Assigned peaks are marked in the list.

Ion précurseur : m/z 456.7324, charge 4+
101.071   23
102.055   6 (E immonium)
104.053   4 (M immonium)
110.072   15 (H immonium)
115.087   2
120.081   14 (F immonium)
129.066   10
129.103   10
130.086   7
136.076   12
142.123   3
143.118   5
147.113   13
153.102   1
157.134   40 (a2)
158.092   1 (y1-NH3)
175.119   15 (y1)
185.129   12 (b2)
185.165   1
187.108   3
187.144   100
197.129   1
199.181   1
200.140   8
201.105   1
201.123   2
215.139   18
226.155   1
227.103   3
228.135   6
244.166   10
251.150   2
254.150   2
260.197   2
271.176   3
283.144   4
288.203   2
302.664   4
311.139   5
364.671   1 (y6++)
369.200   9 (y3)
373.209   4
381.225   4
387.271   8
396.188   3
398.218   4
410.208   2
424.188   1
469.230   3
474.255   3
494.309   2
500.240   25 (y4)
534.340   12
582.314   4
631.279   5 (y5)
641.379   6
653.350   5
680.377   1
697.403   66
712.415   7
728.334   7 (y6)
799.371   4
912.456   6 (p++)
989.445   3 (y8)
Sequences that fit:
1) AIIASLHEFNPMMGHR	0.90
Mods: none; Monoisotopic mass: 1822.8971 Da; Error: +1.9 ppm; Share of listed intensity explained: 29%; Precursor neutral mass: 1822.900 Da; Order taken from the database: A1-I2, I3-E8, F9-N10, G14-H15
Probable second peptide in the scan: GAEGLNIAFLHPK [z=3] - 129.07 b2, 147.11 y1, 244.17 y2, 381.23 y3, 494.31 y4, 641.38 y5, 712.42 y6

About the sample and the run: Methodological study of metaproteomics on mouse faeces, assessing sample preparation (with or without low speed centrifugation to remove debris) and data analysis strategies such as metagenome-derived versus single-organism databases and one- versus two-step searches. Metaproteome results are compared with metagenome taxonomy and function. Recorded for this sample: organism: mouse gut metagenome; material: faeces. Digestion enzyme: trypsin. Instrument and fragmentation method: Q Exactive HF, HCD.